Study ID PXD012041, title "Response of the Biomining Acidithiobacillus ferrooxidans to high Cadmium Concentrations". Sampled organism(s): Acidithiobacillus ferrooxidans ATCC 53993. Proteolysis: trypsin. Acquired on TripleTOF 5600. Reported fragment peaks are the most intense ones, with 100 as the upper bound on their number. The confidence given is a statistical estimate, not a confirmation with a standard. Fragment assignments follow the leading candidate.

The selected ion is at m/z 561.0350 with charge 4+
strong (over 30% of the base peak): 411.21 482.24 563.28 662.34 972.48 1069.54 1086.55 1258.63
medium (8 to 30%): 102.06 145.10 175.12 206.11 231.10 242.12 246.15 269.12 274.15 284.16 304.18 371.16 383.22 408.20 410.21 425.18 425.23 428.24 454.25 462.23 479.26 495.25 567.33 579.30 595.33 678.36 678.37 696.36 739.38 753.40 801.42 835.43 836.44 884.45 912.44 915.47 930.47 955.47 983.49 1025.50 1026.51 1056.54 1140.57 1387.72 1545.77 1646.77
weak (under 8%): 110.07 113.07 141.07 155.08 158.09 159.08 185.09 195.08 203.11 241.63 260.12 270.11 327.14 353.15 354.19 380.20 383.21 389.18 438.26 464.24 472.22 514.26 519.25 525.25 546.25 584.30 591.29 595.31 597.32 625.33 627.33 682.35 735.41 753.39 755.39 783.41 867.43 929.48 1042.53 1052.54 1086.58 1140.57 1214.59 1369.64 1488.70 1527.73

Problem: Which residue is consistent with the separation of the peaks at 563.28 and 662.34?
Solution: Spacing 99.06 -> valine (V), residue mass 99.07.

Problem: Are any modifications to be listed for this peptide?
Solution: Yep: an iTRAQ 4-plex tag on the N-terminus.

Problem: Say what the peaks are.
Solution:
m/z 175.12: y1 +R
m/z 203.11: y3^2 +TE
m/z 462.23: y4 +G
m/z 563.28: y5 +T
m/z 662.34: y6 +V
m/z 495.25: y9^2 +GNR
m/z 1086.55: y10 +P
m/z 579.30: y11^2 +A
m/z 1258.63: y12 +T
m/z 1387.72: y13 +E
m/z 1545.77: y15 +GT
m/z 274.15: b1 +(itraq4)-E
m/z 411.21: b2 +H
m/z 206.11: b2^2
m/z 482.24: b3 +A
m/z 241.63: b3^2
m/z 595.33: b4 +L
m/z 753.40: b6 +TG
m/z 983.49: b8 +TE
m/z 158.09: y1-NH3
m/z 546.25: y5-NH3
m/z 801.42: y7-NH3
m/z 915.47: y8-NH3
m/z 972.48: y9-NH3
m/z 1069.54: y10-NH3
m/z 1140.57: y11-NH3
m/z 1527.73: y15-H2O
m/z 464.24: b3-H2O
m/z 678.37: b5-H2O
m/z 735.41: b6-H2O
m/z 836.44: b7-H2O
m/z 1025.50: b19-NH3^2
m/z 383.22: a2
m/z 454.25: a3
m/z 159.08: int(TG)
m/z 231.10: int(TE)
m/z 260.12: int(TGT)
m/z 269.12: int(PGN)
m/z 425.23: int(PGNR)
m/z 110.07: imm H

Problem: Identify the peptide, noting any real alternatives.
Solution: (itraq4)-EHALTGTETAPGNRVTGTER (very strong, 99%)

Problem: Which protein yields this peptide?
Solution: CsoS2 (csoS2, Q9X5Z2), residues 422 to 441; the same sequence is also encoded elsewhere (other genes: 1).

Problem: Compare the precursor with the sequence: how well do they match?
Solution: The computed m/z is 561.0390; the error is therefore -7.1 ppm.

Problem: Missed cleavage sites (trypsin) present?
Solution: Uncut after R14; total 1.

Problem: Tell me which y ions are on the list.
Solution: y1, y3, y4, y5, y6, y9, y10, y11, y12, y13 and y15.